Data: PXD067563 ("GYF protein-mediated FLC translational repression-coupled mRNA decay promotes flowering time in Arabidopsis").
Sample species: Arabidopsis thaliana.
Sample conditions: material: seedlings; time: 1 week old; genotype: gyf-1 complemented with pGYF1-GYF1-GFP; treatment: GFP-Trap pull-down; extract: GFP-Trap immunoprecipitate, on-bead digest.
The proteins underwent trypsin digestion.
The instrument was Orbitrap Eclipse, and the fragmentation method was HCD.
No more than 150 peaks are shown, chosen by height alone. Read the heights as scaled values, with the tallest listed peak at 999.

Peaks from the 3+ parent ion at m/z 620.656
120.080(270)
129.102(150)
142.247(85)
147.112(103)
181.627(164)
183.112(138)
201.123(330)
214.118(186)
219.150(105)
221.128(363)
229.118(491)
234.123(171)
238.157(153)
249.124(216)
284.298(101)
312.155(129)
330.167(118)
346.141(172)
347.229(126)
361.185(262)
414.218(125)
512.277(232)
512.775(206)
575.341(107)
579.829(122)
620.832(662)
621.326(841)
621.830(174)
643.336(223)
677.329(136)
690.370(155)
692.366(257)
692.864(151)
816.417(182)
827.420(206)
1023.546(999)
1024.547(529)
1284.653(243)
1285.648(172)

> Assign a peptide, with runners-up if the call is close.
IDTFVNFPVHDLDLSK (99%)

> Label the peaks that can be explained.
120.08 is immonium F | 129.10 is y1-H2O | 147.11 is y1 | 201.12 is a2 | 214.12 is internal-VN | 221.13 is internal-TF-CO | 229.12 is b2 | 249.12 is internal-TF | 312.16 is b3-H2O | 330.17 is b3 | 347.23 is y3 | 361.19 is internal-FVN | 414.22 is y7^2 | 512.28 is y9^2 | 512.78 is y9^2 isotope | 575.34 is y5 | 677.33 is internal-PVHDLD | 690.37 is y6 | 692.37 is y12^2 | 692.86 is y12^2 isotope | 816.42 is y14^2 | 827.42 is y7 | 1023.55 is y9 | 1024.55 is y9 isotope | 1284.65 is y11 | 1285.65 is y11 isotope

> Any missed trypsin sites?
Missed cleavages: none.

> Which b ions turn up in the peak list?
b2 and b3.